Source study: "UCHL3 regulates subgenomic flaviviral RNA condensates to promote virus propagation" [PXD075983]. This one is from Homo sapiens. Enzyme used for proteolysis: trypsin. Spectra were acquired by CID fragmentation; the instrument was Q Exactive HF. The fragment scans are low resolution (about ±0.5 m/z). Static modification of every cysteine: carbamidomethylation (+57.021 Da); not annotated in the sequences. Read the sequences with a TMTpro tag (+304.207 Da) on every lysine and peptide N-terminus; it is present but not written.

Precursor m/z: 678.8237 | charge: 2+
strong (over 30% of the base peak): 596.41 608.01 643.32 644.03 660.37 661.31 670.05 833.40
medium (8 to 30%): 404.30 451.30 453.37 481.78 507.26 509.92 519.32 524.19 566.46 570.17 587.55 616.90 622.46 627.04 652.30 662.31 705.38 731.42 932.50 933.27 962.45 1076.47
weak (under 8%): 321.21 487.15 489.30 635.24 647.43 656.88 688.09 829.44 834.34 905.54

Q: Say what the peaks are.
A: 524.19 = y4, 652.30 = y5, 404.30 = b1, 519.32 = b2, 705.38 = b3, 833.40 = b4, 962.45 = b5, 1076.47 = b6, 507.26 = y4-17, 635.24 = y5-17, 670.05 = p-18^2, 834.34 = b4+i

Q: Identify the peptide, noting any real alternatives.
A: VDWQENDF [very high]

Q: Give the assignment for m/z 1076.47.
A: The ion b6 accounts for m/z 1076.47: the first 6 residues (VDWQEN), charge 1+.